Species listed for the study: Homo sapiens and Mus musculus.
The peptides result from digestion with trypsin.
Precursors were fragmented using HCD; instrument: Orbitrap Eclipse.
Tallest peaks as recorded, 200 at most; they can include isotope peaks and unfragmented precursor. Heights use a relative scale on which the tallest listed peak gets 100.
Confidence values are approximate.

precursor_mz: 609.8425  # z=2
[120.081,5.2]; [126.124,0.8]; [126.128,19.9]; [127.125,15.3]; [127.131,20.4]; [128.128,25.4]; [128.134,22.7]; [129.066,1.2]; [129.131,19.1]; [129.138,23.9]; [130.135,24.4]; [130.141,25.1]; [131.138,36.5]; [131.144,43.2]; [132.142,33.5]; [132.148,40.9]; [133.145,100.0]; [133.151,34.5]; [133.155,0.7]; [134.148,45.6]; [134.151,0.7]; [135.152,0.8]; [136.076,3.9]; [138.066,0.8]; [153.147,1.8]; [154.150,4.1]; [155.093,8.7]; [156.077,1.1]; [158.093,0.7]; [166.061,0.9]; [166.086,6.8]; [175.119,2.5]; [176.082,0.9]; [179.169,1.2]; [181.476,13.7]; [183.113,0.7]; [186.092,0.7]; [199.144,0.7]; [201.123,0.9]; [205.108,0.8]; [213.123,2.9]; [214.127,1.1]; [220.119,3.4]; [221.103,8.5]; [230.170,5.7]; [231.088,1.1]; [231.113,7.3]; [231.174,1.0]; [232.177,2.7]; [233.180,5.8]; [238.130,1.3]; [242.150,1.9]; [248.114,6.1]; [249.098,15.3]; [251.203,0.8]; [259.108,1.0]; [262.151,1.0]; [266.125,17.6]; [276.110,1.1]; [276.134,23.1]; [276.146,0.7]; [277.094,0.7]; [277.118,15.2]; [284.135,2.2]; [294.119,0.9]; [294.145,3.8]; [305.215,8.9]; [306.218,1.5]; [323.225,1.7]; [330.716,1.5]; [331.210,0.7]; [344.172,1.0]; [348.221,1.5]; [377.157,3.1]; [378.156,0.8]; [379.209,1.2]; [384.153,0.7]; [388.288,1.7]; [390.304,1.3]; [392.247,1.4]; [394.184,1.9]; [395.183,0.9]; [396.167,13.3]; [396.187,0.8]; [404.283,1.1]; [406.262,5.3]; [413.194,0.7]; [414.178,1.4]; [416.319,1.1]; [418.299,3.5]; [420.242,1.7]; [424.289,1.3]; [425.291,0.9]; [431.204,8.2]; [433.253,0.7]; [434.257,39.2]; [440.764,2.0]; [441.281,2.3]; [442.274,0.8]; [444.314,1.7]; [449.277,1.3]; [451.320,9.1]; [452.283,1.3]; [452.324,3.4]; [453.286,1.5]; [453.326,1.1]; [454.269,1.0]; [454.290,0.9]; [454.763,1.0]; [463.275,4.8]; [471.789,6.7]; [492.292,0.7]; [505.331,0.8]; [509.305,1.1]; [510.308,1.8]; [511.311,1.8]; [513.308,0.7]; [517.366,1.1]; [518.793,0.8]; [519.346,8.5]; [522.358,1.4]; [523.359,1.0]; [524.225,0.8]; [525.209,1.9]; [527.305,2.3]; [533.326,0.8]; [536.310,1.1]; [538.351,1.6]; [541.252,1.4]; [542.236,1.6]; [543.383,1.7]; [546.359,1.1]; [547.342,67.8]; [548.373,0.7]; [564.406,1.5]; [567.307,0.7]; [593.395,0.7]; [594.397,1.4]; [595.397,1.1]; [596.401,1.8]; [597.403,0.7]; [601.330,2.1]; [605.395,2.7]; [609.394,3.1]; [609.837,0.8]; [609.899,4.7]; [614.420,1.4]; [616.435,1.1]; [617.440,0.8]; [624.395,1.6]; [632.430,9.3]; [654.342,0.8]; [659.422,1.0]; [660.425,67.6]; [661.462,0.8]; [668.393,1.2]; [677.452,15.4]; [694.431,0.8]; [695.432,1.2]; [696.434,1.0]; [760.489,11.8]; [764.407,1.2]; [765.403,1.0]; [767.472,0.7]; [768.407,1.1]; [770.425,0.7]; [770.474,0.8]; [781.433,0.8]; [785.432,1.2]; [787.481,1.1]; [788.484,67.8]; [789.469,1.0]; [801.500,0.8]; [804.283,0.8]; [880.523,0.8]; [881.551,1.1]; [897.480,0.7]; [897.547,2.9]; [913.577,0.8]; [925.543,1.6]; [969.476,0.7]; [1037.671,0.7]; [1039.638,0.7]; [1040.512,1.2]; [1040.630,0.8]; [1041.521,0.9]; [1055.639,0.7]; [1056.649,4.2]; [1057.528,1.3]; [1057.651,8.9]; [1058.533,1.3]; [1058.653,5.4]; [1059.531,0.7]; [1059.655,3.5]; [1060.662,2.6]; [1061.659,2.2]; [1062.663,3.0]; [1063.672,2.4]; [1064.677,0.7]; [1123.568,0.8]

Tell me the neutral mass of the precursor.
It comes to 1217.670 Da, via (m/z − 1.00728) × 2.

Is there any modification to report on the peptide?
Yes, this peptide has a TMTpro tag on the N-terminus.

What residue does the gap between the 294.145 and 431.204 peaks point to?
The observed gap, 137.059, agrees with the residue mass of histidine (H), 137.059.

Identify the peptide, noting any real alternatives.
* (+304.21)-ELLQHQF (confidence 0.98)

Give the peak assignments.
166.086: y1
294.145: y2
431.204: y3
785.432: y6
434.257: b1
547.342: b2
660.425: b3
788.484: b4
925.543: b5
463.275: b5++
527.305: b6++
276.134: y2-H2O
277.118: y2-NH3
413.194: y3-H2O
414.178: y3-NH3
541.252: y4-H2O
542.236: y4-NH3
768.407: y6-NH3
770.474: b4-H2O
454.269: b5-H2O++
454.763: b5-NH3++
518.793: b6-NH3++
406.262: a1
519.346: a2
632.430: a3
760.489: a4
897.547: a5
601.330: p-NH3++
238.130: internal QH-CO
242.150: internal LQ
266.125: internal QH
379.209: internal LQH
394.184: internal QHQ
492.292: internal LLQH
120.081: immonium F
305.215: tag ion
126.124: reporter
126.128: reporter
127.125: reporter
127.131: reporter
128.128: reporter
128.134: reporter
129.131: reporter
129.138: reporter
130.135: reporter
130.141: reporter
131.138: reporter
131.144: reporter
132.142: reporter
132.148: reporter
133.145: reporter
133.151: reporter
133.155: reporter
134.148: reporter
134.151: reporter
135.152: reporter
306.218: tag ion isotope
395.183: internal QHQ isotope

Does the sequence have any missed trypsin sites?
No site was missed.